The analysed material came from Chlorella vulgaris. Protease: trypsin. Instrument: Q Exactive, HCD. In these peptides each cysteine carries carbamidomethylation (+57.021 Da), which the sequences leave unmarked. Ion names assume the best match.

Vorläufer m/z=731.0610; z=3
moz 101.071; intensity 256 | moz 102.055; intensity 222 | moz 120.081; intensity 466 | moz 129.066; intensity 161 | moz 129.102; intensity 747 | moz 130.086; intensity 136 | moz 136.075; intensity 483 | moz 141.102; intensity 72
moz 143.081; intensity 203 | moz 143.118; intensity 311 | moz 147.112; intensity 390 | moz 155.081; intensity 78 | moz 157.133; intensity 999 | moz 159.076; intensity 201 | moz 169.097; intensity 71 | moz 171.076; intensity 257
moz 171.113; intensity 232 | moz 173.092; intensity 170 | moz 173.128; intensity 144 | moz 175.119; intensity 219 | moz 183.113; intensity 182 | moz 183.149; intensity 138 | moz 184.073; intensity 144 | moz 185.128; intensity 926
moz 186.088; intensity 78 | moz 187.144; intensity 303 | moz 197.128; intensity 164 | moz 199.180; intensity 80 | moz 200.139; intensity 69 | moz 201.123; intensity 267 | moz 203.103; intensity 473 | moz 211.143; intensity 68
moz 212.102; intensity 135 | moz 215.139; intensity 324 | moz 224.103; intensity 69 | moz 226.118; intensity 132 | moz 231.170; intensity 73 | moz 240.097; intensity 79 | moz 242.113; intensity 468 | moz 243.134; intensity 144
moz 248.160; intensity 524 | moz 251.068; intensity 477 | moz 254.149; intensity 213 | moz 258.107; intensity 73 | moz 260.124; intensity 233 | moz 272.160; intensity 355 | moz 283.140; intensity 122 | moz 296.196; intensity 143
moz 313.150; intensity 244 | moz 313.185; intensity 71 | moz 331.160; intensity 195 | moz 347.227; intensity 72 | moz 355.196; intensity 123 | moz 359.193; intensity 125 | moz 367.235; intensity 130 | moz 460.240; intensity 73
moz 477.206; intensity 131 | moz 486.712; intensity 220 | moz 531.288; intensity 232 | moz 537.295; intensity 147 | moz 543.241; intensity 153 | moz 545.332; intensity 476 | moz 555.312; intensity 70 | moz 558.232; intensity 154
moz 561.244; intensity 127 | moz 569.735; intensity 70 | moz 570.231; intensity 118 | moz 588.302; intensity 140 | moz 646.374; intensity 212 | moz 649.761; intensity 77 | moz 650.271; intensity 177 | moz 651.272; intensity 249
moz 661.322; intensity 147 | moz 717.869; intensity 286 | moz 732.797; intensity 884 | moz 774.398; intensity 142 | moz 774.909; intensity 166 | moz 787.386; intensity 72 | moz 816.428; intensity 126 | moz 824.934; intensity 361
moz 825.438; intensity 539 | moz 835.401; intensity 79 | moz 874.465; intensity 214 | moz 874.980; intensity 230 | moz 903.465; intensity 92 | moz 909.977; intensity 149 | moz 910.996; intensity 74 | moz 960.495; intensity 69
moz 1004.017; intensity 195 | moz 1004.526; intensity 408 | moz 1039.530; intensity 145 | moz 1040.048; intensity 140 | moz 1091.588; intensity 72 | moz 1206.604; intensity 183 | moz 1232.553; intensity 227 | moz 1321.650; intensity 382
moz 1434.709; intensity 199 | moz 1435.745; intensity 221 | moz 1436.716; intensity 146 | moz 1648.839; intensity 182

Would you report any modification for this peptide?
No, none to report.

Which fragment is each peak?
147.112 (y1); 248.160 (y2); 347.227 (y3); 545.332 (y5); 646.374 (y6); 1091.588 (y10); 1206.604 (y11); 1321.650 (y12); 661.322 (y12++); 1434.709 (y13); 717.869 (y13++); 774.398 (y14++); 1648.839 (y15); 824.934 (y15++); 874.465 (y16++); 909.977 (y17++); 960.495 (y18++); 1004.017 (y19++); 1039.530 (y20++); 185.128 (b2); 272.160 (b3); 129.102 (y1-H2O); 130.086 (y1-NH3); 537.295 (y10-H2O++); 816.428 (y15-NH3++); 254.149 (b3-H2O); 355.196 (b4-H2O); 157.133 (a2); 242.113 (internal AST-H2O); 260.124 (internal AST); 331.160 (internal ASTA); 359.193 (internal STAV); 825.438 (y15++ M+1); 1004.526 (y19++ M+1)

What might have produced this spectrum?
IASTAVTLLDDTTDKTPTVTK (99%)

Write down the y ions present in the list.
y1, y2, y3, y5, y6, y10, y11, y12, y13, y14, y15, y16, y17, y18, y19 and y20.

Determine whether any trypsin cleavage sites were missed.
1 skipped, after K15.

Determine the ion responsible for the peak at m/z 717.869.
Peak at m/z 717.869, assigned y13++: the last 13 residues (LDDTTDKTPTVTK), charge 2+.

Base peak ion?
At m/z 157.133 the ion is a2, which denotes the first 2 residues (IA), charge 1+, minus CO.